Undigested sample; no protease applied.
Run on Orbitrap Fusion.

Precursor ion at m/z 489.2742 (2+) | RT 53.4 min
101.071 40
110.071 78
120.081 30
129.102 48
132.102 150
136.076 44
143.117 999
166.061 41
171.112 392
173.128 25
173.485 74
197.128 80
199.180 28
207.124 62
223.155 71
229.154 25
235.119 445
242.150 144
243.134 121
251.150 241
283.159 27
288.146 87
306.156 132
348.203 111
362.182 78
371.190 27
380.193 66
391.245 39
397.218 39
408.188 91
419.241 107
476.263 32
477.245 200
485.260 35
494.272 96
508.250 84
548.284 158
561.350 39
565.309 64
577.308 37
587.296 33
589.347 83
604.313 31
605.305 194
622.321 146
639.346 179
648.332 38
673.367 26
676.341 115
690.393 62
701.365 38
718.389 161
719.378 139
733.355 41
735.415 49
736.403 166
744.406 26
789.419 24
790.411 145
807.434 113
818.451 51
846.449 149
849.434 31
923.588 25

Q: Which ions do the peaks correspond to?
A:
- 132.102: y1
- 639.346: y5
- 736.403: y6
- 807.434: y7
- 171.112: b2
- 242.150: b3
- 476.263: b5
- 589.347: b6
- 718.389: b7
- 846.449: b8
- 243.134: y2-NH3
- 371.190: y3-H2O
- 485.260: y4-NH3
- 622.321: y5-NH3
- 719.378: y6-NH3
- 789.419: y7-H2O
- 790.411: y7-NH3
- 143.117: a2
- 561.350: a6
- 690.393: a7
- 818.451: a8
- 207.124: int(PH-CO)
- 223.155: int(HL-CO)
- 235.119: int(PH)
- 251.150: int(HL)
- 306.156: int(APH)
- 348.203: int(PHL)
- 362.182: int(HLE-H2O)
- 380.193: int(HLE)
- 419.241: int(LAPH)
- 477.245: int(PHLE)
- 508.250: int(HLEQ)
- 605.305: int(PHLEQ)
- 101.071: imm Q
- 110.071: imm H

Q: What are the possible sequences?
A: GLAPHLEQI
Match confidence: 0.99

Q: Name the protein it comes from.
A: Importin-4 (IPO4, Q8TEX9), residues 600 to 608.